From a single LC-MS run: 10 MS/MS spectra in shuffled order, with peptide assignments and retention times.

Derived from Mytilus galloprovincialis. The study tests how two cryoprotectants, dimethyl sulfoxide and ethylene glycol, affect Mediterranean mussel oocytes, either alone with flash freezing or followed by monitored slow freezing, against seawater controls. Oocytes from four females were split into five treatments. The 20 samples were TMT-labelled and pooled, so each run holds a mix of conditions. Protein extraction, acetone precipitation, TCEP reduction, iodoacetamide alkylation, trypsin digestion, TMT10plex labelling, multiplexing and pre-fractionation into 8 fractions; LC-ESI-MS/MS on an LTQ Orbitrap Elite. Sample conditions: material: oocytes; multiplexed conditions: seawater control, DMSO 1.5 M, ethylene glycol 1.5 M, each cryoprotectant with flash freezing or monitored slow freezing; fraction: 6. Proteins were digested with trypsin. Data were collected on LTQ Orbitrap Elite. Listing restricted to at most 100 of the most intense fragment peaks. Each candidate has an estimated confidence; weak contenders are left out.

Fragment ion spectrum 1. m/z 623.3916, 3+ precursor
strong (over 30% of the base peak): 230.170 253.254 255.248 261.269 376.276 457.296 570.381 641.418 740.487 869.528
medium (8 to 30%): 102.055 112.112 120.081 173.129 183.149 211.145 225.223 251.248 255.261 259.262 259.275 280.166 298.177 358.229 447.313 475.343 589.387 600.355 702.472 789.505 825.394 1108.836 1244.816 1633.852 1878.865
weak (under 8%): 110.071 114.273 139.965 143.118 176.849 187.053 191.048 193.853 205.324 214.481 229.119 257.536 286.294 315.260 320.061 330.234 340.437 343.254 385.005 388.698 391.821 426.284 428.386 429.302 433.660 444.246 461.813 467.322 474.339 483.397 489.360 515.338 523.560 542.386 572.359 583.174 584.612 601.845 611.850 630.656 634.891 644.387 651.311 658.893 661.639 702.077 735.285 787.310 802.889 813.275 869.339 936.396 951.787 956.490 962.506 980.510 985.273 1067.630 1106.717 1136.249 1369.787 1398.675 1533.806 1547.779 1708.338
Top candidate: [+229.1629]-QVIAVEPLSINVK[+229.1629], 0.99
What each peak is: 102.055 is immonium E, 230.170 is cleaved tag, 280.166 is internal-PLS-H2O, 298.177 is internal-PLS, 330.234 is a1, 358.229 is b1, 376.276 is y1, 429.302 is a2, 457.296 is b2, 475.343 is y2, 542.386 is a3, 570.381 is b3, 572.359 is y3-NH3, 589.387 is y3, 641.418 is b4, 702.472 is y4, 740.487 is b5, 789.505 is y5, 869.528 is b6
RT: 143.2 min

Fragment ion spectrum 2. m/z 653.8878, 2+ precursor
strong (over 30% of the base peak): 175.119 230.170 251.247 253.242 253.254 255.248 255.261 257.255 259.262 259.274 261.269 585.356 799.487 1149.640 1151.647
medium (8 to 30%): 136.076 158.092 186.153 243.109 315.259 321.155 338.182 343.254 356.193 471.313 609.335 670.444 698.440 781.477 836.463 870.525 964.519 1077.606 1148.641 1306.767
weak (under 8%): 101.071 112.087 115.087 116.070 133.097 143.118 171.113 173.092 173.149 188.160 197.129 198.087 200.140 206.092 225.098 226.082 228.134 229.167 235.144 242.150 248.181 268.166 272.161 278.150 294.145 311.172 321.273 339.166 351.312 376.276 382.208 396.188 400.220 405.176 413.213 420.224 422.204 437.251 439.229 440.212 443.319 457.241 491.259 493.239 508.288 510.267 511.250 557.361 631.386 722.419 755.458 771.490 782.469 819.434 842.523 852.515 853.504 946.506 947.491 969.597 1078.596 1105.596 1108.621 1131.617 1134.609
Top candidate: [+229.1629]-IQNLTAVYR, 0.99
What each peak is: 101.071 is immonium Q, 112.087 is immonium R-NH3, 136.076 is immonium Y, 158.092 is y1-NH3, 175.119 is y1, 230.170 is cleaved tag, 272.161 is internal-TAV, 315.259 is a1, 321.155 is y2-NH3, 338.182 is y2, 343.254 is b1, 356.193 is internal-QNL, 400.220 is internal-NLTA, 420.224 is y3-NH3, 437.251 is y3, 443.319 is a2, 457.241 is internal-QNLT, 471.313 is b2, 491.259 is y4-NH3, 508.288 is y4, 557.361 is a3, 585.356 is b3, 609.335 is y5, 670.444 is a4, 698.440 is b4, 722.419 is y6, 771.490 is a5, 781.477 is b5-H2O, 782.469 is b5-NH3, 799.487 is b5, 819.434 is y7-NH3, 836.463 is y7, 852.515 is b6-H2O, 853.504 is b6-NH3, 870.525 is b6, 946.506 is y8-H2O, 947.491 is y8-NH3, 964.519 is y8, 969.597 is b7, 1306.767 is parent
RT: 109.8 min

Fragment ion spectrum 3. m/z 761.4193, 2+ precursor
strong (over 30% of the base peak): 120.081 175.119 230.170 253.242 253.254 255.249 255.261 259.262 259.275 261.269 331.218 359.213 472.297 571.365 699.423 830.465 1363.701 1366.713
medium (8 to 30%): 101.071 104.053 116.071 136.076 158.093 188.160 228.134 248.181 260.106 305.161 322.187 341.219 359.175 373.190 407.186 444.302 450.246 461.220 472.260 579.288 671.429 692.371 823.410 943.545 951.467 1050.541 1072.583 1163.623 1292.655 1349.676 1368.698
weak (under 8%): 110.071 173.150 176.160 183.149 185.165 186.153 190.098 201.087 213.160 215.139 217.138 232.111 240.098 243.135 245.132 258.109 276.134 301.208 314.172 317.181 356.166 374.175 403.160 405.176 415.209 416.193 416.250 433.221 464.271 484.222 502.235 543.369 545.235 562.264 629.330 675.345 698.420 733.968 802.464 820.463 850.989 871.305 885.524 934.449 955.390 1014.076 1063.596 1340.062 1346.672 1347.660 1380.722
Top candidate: [+229.1629]-EIVQMIEQFR, 0.99
What each peak is: 101.071 is immonium Q, 104.053 is immonium M, 120.081 is immonium F, 158.093 is y1-NH3, 175.119 is y1, 185.165 is internal-IV-CO, 213.160 is internal-IV, 215.139 is internal-IE-CO, 217.138 is internal-MI-CO, 228.134 is internal-VQ, 230.170 is cleaved tag, 232.111 is internal-QM-CO, 240.098 is internal-EQ-H2O, 243.135 is internal-IE, 245.132 is internal-MI, 258.109 is internal-EQ, 260.106 is internal-QM, 276.134 is internal-QF, 305.161 is y2-NH3, 322.187 is y2, 331.218 is a1, 341.219 is internal-IVQ, 356.166 is internal-MIE-H2O, 359.175 is internal-VQM, 359.213 is b1, 373.190 is internal-QMI, 374.175 is internal-MIE, 405.176 is internal-EQF, 433.221 is y3-NH3, 444.302 is a2, 450.246 is y3, 472.260 is internal-IVQM, 472.297 is b2, 502.235 is internal-QMIE, 543.369 is a3, 562.264 is y4-NH3, 571.365 is b3, 579.288 is y4, 671.429 is a4, 675.345 is y5-NH3, 692.371 is y5, 699.423 is b4, 802.464 is a5, 823.410 is y6, 830.465 is b5, 934.449 is y7-NH3, 943.545 is b6, 951.467 is y7, 1050.541 is y8, 1072.583 is b7, 1163.623 is y9
RT: 163.9 min

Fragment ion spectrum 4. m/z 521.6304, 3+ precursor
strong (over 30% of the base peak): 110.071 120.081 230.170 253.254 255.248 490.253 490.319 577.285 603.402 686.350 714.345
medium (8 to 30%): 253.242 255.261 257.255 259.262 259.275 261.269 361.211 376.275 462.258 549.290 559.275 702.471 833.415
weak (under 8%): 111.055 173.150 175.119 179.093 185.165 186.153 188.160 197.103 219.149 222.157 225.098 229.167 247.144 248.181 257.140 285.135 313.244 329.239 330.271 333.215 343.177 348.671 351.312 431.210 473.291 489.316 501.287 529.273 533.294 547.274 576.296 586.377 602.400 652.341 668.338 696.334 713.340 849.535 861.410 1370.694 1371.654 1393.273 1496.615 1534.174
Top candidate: [+229.1629]-MESHFVINK[+229.1629], 0.99
What each peak is: 110.071 is immonium H, 120.081 is immonium F, 197.103 is internal-SH-CO, 219.149 is internal-FV-CO, 225.098 is internal-SH, 230.170 is cleaved tag, 247.144 is internal-FV, 257.140 is internal-HF-CO, 285.135 is internal-HF, 333.215 is a1, 348.671 is b4-H2O(2+), 361.211 is b1, 376.275 is y1, 431.210 is b5(2+), 462.258 is a2, 473.291 is y2-NH3, 490.253 is b2, 490.319 is y2, 549.290 is a3, 559.275 is b3-H2O, 577.285 is b3, 586.377 is y3-NH3, 603.402 is y3, 686.350 is a4, 696.334 is b4-H2O, 702.471 is y4, 714.345 is b4, 833.415 is a5, 849.535 is y5, 861.410 is b5
RT: 95.1 min

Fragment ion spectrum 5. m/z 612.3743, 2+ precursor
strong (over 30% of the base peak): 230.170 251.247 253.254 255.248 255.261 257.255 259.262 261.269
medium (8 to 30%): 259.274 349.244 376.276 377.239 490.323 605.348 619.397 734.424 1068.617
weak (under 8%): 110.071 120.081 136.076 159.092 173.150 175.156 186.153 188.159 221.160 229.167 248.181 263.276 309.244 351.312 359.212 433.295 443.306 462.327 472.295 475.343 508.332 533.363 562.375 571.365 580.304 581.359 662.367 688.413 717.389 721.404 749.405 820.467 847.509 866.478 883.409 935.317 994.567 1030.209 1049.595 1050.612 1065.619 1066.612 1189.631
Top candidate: [+229.1629]-FLDGSVK[+229.1629], 0.99
What each peak is: 120.081 is immonium F, 230.170 is cleaved tag, 349.244 is a1, 376.276 is y1, 377.239 is b1, 462.327 is a2, 475.343 is y2, 490.323 is b2, 562.375 is y3, 605.348 is b3, 619.397 is y4, 662.367 is b4, 721.404 is a5, 734.424 is y5, 749.405 is b5, 847.509 is y6
RT: 110.5 min

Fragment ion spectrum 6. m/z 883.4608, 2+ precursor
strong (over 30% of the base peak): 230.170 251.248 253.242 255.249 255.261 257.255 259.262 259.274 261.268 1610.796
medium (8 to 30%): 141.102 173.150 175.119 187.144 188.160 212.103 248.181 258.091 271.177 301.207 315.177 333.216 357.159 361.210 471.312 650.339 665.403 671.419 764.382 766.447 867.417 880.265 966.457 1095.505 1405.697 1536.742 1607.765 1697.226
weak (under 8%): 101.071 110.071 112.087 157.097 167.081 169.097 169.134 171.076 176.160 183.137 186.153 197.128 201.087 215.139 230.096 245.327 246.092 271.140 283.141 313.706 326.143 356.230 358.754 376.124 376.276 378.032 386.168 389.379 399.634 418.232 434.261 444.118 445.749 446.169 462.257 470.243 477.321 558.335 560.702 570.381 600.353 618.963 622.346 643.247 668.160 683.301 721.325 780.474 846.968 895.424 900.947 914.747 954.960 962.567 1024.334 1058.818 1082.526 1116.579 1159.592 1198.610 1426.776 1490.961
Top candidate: [+229.1629]-MTSTNMAEIAAQLR, 0.99
What each peak is: 101.071 is immonium Q, 112.087 is immonium R-NH3, 175.119 is y1, 230.170 is cleaved tag, 271.177 is y2-NH3, 333.216 is a1, 361.210 is b1, 434.261 is a2, 462.257 is b2, 558.335 is y5, 622.346 is a4, 650.339 is b4, 671.419 is y6, 764.382 is b5, 895.424 is b6, 966.457 is b7, 1095.505 is b8, 1116.579 is y10, 1405.697 is y13
RT: 135.0 min

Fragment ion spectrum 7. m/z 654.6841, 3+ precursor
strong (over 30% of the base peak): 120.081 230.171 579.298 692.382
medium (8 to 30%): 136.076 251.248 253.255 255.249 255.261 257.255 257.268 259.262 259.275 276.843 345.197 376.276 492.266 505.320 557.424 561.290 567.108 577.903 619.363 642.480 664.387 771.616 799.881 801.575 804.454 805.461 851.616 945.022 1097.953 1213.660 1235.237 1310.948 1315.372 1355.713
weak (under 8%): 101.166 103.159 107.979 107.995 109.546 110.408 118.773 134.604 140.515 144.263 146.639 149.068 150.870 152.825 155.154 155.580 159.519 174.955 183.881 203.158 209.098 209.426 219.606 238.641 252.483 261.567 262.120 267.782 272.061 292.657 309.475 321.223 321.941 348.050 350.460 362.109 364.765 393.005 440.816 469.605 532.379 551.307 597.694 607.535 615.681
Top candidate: [+229.1629]-DFSIIFNNYNEK[+229.1629], 0.99
What each peak is: 120.081 is immonium F, 136.076 is immonium Y, 230.171 is cleaved tag, 345.197 is b1, 376.276 is y1, 492.266 is b2, 505.320 is y2, 551.307 is a3, 561.290 is b3-H2O, 579.298 is b3, 619.363 is y3, 664.387 is a4, 692.382 is b4, 805.461 is b5
RT: 155.5 min

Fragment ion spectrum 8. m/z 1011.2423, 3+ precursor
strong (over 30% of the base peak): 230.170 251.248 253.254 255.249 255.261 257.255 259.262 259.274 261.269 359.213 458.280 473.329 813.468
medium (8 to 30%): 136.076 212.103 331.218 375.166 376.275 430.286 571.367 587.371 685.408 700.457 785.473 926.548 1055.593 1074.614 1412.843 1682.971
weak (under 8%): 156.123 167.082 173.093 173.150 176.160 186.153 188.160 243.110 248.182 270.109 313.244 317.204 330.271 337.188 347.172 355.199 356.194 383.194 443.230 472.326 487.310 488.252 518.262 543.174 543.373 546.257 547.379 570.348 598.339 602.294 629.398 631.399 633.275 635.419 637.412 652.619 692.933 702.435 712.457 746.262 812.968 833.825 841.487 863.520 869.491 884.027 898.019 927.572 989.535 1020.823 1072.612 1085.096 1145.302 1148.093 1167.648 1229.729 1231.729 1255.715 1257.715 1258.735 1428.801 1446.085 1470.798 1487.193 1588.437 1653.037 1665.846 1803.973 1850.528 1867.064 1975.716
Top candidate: [+229.1629]-EVLNQIEK[+229.1629]PDGLYPNYLNPK[+229.1629], 0.99
What each peak is: 136.076 is immonium Y, 230.170 is cleaved tag, 270.109 is internal-PDG, 331.218 is a1, 356.194 is internal-LNQ, 359.213 is b1, 375.166 is internal-YPN, 376.275 is y1, 383.194 is internal-PDGL, 430.286 is a2, 458.280 is b2, 473.329 is y2, 488.252 is internal-LYPN, 543.373 is a3, 546.257 is internal-PDGLY, 570.348 is y3-NH3, 571.367 is b3, 587.371 is y3, 602.294 is internal-PNYLN, 685.408 is b4, 700.457 is y4, 785.473 is a5, 812.968 is b10(2+), 813.468 is b5, 841.487 is b11(2+), 863.520 is y5, 898.019 is b12(2+), 926.548 is b6, 1055.593 is b7, 1074.614 is y7, 1085.096 is b15(2+), 1412.843 is b8
RT: 143.8 min

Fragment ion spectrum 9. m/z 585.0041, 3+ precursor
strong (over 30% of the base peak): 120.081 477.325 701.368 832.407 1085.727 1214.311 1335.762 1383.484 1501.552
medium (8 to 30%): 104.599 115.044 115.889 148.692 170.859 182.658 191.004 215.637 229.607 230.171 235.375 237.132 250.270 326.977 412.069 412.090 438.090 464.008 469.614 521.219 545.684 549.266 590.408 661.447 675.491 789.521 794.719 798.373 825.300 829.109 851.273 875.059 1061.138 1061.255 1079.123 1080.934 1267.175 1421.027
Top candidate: [+229.1629]-NVEEMFLAITK[+229.1629], 0.99
What each peak is: 120.081 is immonium F, 230.171 is cleaved tag, 477.325 is y2, 590.408 is y3, 661.447 is y4, 701.368 is b4, 832.407 is b5
RT: 175.2 min

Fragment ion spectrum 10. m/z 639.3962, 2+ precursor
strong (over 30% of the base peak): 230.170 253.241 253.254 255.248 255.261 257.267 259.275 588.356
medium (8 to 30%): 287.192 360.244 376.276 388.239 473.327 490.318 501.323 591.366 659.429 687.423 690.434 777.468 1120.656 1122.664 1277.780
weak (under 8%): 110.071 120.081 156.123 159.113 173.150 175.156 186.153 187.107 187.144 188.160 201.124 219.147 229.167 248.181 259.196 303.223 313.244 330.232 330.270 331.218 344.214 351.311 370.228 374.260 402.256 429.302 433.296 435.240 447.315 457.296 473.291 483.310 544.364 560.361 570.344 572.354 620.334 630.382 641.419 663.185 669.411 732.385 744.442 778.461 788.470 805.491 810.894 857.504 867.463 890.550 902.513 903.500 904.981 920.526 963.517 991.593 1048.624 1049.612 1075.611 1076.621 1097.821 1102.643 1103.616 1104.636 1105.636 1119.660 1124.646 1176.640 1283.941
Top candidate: [+229.1629]-ASLSVTNK[+229.1629], 0.99
What each peak is: 230.170 is cleaved tag, 360.244 is a2, 370.228 is b2-H2O, 376.276 is y1, 388.239 is b2, 473.291 is y2-NH3, 473.327 is a3, 483.310 is b3-H2O, 490.318 is y2, 501.323 is b3, 560.361 is a4, 570.344 is b4-H2O, 588.356 is b4, 591.366 is y3, 659.429 is a5, 669.411 is b5-H2O, 687.423 is b5, 690.434 is y4, 777.468 is y5, 788.470 is b6, 890.550 is y6, 902.513 is b7, 1277.780 is parent
RT: 78.2 min